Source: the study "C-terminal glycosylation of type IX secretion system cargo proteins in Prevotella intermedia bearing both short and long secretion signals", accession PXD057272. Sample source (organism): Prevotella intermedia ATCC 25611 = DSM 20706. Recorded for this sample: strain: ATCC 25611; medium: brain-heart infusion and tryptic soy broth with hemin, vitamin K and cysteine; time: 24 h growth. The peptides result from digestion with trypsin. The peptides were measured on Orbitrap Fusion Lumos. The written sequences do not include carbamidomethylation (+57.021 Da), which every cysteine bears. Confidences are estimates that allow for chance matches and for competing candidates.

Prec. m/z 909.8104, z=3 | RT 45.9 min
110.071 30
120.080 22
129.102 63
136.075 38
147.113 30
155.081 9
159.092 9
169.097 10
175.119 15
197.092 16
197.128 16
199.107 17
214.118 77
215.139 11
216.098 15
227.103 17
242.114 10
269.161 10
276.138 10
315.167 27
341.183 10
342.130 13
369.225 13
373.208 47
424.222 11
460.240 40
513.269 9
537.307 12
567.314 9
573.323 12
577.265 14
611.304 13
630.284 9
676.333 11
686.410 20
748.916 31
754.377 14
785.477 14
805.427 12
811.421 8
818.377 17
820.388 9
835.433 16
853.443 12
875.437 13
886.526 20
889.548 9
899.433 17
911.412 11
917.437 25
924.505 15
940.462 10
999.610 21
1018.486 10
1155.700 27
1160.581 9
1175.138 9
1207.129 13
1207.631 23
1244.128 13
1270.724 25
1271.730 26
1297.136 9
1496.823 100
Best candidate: VNTPGSVSDM(ox)KVPEN(deam)GVLTVLISPEK (low, 50%); alternatively VNTP(ox)GSVSDMKVPEN(deam)GVLTVLISPEK (low, 50%)
Observed mass: 2726.409 Da
Annotation, taking the likeliest candidate:
129.102  y1-18
147.113  y1
155.081  int(PG)
197.092  b2-17
197.128  int(VP)
199.107  int(TP)
214.118  b2
215.139  int(LT)
216.098  int(NT)
227.103  int(PE)
242.114  int(PGS)
276.138  int(M(ox)K)
315.167  b3
341.183  int(PGSV)
342.130  int(PEN(deam))
373.208  y3
460.240  y4
573.323  y5
611.304  int(PEN(deam)GVL)
686.410  y6
748.916  y14(2+)
785.477  y7
886.526  y8
999.610  y9
1155.700  y11
1175.138  y23-64(2+)
1207.129  y23(2+)
1207.631  y23(2+) 13C
1270.724  y12
1271.730  y12 13C
1496.823  y14